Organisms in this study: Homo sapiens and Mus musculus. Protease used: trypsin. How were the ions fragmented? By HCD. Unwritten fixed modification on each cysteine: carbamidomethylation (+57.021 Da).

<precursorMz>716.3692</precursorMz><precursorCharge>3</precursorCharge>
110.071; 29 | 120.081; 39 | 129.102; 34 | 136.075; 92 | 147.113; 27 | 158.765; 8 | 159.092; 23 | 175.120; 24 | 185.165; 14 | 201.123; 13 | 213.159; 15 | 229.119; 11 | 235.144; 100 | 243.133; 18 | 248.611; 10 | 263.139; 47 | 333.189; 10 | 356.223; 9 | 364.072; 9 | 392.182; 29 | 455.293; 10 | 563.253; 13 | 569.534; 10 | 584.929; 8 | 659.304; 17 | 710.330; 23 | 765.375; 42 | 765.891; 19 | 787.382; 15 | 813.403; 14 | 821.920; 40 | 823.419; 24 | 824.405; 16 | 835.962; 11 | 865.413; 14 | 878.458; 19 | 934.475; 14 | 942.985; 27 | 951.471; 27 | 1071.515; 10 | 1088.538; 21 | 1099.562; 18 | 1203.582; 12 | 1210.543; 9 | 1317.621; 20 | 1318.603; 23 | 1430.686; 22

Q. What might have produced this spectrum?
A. YVELIVINDHQLFEQMR 0.99

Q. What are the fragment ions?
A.
imm. H: 110.071
imm. F: 120.081
imm. Y: 136.075
y1: 175.120
internal-IV-28: 185.165
internal-VE-28: 201.123
internal-IV: 213.159
internal-VE: 229.119
a2: 235.144
internal-EL: 243.133
b2: 263.139
b3: 392.182
y4: 563.253
y10^2+: 659.304
y5: 710.330
y12^2+: 765.375
y13-17^2+: 813.403
y13^2+: 821.920
y6: 823.419
y14^2+: 878.458
y15-17^2+: 934.475
y15^2+: 942.985
y7: 951.471
y8-17: 1071.515
y8: 1088.538
y10: 1317.621
y11: 1430.686